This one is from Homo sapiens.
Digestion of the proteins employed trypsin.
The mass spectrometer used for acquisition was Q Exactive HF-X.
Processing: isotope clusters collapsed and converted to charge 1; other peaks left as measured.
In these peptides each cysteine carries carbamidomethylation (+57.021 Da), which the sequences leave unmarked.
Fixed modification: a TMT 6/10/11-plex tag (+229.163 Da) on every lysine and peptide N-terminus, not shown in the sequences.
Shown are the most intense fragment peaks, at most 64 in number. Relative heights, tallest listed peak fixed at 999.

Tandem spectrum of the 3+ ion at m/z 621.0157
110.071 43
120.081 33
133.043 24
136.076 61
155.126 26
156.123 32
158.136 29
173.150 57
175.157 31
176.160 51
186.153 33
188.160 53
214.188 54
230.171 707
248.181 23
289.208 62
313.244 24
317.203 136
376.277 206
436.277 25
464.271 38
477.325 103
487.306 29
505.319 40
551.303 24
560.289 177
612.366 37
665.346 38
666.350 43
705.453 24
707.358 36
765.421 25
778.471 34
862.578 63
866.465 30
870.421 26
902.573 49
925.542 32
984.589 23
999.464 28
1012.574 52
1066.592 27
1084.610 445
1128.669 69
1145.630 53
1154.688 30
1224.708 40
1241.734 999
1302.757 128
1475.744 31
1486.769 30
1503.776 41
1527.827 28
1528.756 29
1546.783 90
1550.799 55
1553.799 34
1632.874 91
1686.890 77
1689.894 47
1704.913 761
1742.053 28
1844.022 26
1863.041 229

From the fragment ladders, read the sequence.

The precursor m/z of 621.0157 at charge 3+ translates to a neutral mass of 1860.025 Da.

y series, reading in from the C-terminus, initial value water plus a proton (19.018):
y1 376.277: +357.259 = K(+229.16)
y2 505.319: +129.042 = E
y3 862.578: +357.259 = K(+229.16)
y5 1154.688: +292.110 = tentatively E + Y, order unknown
Difference between MH+ and the last y ion: 706.34 = residues left unassigned

The b series goes from the N-terminus, and its starting value is a proton (1.007):
b1 317.203: +316.196 = S with the terminal +229.16
b3 560.289: +243.086 = tentatively D + Q, or E + N, or G + W, order unknown
b4 707.358: +147.069 = F
b5 870.421: +163.063 = Y
b6 999.464: +129.043 = E
(MH+ - H2O) less the final b ion: 843.56 = residues left unassigned

Result: S[gap 243.086]FYEKEK, incomplete where a mass is shown.

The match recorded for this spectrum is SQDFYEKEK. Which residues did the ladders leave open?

QD weighs 243.086, for the gap of 243.086.
Whole peptide: calculated 1860.024 Da, measured 1860.025.

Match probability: 99%
Fragment matches: 230.17 = cleaved tag | 376.28 = y1 | 560.29 = b3 | 317.20 = b1 | 862.58 = y3 | 289.21 = a1 | 136.08 = Imm-Y | 505.32 = y2 | 707.36 = b4 | 120.08 = Imm-F | 1154.69 = y5 | 487.31 = y2-H2O | 999.46 = b6 | 1527.83 = y8-NH3 | 870.42 = b5